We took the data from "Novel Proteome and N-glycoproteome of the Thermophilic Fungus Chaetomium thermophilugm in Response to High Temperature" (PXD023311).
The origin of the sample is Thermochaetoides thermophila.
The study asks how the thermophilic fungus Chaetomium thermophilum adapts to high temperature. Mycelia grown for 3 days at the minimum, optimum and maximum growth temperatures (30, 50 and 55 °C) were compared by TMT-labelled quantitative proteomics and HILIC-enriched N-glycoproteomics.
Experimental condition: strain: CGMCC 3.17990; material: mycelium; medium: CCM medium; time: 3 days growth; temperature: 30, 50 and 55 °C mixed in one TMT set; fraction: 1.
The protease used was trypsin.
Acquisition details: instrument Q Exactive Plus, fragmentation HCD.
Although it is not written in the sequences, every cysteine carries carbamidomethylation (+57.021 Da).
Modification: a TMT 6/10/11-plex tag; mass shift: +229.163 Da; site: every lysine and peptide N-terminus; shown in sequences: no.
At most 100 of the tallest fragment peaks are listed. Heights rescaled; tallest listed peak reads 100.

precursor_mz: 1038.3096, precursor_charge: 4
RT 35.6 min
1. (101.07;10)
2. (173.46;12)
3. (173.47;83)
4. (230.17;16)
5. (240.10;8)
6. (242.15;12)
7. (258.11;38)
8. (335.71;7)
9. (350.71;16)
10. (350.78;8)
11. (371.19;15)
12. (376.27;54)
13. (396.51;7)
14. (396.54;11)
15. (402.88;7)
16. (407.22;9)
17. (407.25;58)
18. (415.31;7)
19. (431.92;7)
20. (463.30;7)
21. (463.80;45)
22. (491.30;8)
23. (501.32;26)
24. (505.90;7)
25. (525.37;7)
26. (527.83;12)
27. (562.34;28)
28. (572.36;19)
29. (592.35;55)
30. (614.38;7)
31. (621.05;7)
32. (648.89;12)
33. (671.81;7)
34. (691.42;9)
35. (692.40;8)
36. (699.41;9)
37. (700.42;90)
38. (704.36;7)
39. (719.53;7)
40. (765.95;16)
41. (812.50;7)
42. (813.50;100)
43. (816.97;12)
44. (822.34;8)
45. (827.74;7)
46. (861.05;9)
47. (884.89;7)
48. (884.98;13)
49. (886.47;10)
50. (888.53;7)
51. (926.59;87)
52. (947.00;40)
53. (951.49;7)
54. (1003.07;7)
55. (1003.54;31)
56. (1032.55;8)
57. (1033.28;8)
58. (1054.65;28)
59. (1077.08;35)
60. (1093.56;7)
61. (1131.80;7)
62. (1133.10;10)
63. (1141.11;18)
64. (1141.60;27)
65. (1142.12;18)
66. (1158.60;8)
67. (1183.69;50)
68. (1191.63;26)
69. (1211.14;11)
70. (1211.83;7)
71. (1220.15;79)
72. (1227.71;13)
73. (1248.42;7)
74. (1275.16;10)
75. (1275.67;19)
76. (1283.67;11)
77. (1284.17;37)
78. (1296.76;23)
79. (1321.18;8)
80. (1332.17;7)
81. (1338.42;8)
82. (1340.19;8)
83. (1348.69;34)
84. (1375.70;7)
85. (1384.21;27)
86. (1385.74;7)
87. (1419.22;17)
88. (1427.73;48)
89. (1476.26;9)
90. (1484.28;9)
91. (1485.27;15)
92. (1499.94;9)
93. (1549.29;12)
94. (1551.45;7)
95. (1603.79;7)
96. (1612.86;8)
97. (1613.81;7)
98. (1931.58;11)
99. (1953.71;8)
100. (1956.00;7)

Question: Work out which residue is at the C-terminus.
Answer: The residue is lysine (K).

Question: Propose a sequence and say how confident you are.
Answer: {"TAVAQLLQEISAEQGTQFICTTFRPEIVQVADK": 0.99}

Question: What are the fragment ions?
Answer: 376.27: y(1) | 491.30: y(2) | 562.34: y(3) | 888.53: y(6) | 1227.71: y(9) | 692.40: y(10) 2+ | 765.95: y(11) 2+ | 947.00: y(14) 2+ | 1003.54: y(15) 2+ | 1077.08: y(16) 2+ | 1141.11: y(17) 2+ | 1191.63: y(18) 2+ | 1220.15: y(19) 2+ | 1284.17: y(20) 2+ | 1348.69: y(21) 2+ | 1384.21: y(22) 2+ | 1427.73: y(23) 2+ | 1484.28: y(24) 2+ | 501.32: b(3) | 572.36: b(4) | 700.42: b(5) | 813.50: b(6) | 926.59: b(7) | 1054.65: b(8) | 1183.69: b(9) | 1296.76: b(10) | 1211.14: y(19)-H2O 2+ | 1275.16: y(20)-H2O 2+ | 1275.67: y(20)-NH3 2+ | 1340.19: y(21)-NH3 2+ | 1375.70: y(22)-NH3 2+ | 1419.22: y(23)-NH3 2+ | 240.10: int. QE-H2O | 242.15: int. QL | 258.11: int. QE | 371.19: int. LQE | 101.07: imm Q | 230.17: intact tag

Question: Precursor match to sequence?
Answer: m/z (calc) = 1038.3119; error = -2.2 ppm.

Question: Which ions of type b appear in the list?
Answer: b3, b4, b5, b6, b7, b8, b9 and b10.

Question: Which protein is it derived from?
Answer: Structural maintenance of chromosomes protein (CTHT_0026200, G0S6B9, Chaetomium thermophilum), residues 1144 to 1176.